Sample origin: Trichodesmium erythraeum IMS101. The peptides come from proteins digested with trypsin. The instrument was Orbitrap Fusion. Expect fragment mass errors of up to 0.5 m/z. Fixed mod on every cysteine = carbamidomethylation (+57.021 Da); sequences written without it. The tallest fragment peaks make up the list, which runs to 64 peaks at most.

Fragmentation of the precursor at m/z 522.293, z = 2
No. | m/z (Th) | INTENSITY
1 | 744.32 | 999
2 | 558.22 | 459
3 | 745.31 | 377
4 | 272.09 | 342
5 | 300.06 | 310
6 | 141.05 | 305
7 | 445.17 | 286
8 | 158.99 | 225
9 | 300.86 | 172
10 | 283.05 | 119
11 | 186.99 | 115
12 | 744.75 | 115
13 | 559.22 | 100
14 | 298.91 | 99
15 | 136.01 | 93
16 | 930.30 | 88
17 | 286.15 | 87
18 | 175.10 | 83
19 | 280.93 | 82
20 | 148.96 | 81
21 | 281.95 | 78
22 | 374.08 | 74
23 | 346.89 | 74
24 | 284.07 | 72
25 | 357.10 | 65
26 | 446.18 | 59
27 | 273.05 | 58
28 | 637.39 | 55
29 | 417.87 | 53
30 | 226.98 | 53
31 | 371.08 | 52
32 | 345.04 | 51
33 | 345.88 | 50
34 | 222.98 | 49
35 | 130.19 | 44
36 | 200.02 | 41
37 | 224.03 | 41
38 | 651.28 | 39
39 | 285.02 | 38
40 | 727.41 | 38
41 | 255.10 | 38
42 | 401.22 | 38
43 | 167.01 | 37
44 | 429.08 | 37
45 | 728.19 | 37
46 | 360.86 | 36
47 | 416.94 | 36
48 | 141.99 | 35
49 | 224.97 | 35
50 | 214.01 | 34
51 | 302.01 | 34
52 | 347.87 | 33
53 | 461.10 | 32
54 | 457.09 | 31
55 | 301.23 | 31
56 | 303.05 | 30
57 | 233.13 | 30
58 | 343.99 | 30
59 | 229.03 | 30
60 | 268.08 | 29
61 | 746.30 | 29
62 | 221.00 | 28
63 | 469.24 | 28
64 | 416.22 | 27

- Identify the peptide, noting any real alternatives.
  1. LWWLAAQR (99%)

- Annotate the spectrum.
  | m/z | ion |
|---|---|
| 158.99 | W immonium |
| 175.10 | y1 |
| 272.09 | a2 |
| 283.05 | b2-NH3 |
| 286.15 | y2-NH3 |
| 300.06 | b2 |
| 303.05 | y2 |
| 357.10 | y3-NH3 |
| 374.08 | y3 |
| 445.17 | y4 |
| 446.18 | y4 13C |
| 558.22 | y5 |
| 559.22 | y5 13C |
| 744.32 | y6 |
| 930.30 | y7 |

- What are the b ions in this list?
  b2.

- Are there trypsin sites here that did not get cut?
  Count: 0.